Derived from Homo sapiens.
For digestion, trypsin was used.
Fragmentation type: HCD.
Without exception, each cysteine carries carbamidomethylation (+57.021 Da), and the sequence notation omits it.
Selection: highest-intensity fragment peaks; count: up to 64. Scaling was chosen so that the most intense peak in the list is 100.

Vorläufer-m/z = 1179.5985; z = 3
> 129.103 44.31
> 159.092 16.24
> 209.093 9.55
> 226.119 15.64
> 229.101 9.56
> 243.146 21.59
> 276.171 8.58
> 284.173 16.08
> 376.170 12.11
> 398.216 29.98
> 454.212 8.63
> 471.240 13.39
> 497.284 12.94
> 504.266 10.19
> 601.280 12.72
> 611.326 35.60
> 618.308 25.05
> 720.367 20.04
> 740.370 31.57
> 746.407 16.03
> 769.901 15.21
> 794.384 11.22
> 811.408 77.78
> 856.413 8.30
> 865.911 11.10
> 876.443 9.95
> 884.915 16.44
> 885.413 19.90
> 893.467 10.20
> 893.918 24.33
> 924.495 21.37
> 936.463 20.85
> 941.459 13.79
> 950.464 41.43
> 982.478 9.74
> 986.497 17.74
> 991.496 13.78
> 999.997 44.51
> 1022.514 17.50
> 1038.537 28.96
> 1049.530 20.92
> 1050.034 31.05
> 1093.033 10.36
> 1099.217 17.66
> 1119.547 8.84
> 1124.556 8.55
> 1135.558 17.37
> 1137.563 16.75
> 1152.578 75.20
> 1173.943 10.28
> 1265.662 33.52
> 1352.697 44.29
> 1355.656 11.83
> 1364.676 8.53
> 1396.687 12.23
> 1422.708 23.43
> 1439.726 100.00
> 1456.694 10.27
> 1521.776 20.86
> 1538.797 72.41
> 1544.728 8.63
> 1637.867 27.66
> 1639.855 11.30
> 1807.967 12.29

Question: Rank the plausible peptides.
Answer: KNPMFKFETTMTSWGLVVSSINNIAENVNHK
Est. probability: 99%

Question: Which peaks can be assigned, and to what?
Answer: y2 at 284.173, y3 at 398.216, y4 at 497.284, y5 at 611.326, y6 at 740.370, y7 at 811.408, y8 at 924.495, y9 at 1038.537, y10 at 1152.578, y11 at 1265.662, y12 at 1352.697, y13 at 1439.726, y13++ at 720.367, y14 at 1538.797, y14++ at 769.901, y15 at 1637.867, y17 at 1807.967, b2 at 243.146, b4 at 471.240, b5 at 618.308, b6 at 746.407, b7 at 893.467, b8 at 1022.514, b11 at 1355.656, b12 at 1456.694, b15++ at 893.918, b16++ at 950.464, b17++ at 999.997, b18++ at 1049.530, y1-H2O at 129.103, y7-NH3 at 794.384, y10-NH3 at 1135.558, y13-NH3 at 1422.708, y14-NH3 at 1521.776, b2-NH3 at 226.119, b4-NH3 at 454.212, b5-NH3 at 601.280, b7-NH3 at 876.443, b15-H2O++ at 884.915, b15-NH3++ at 885.413, b16-H2O++ at 941.459, internal PM at 229.101, internal FK at 276.171, internal PMF at 376.170, internal PMFK at 504.266, imm W at 159.092, b18++ iso1 at 1050.034

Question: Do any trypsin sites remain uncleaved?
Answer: Total missed: 2 (after K1 and K6).

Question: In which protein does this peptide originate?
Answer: Cobalamin binding intrinsic factor (CBLIF, P27352), residues 353 to 383.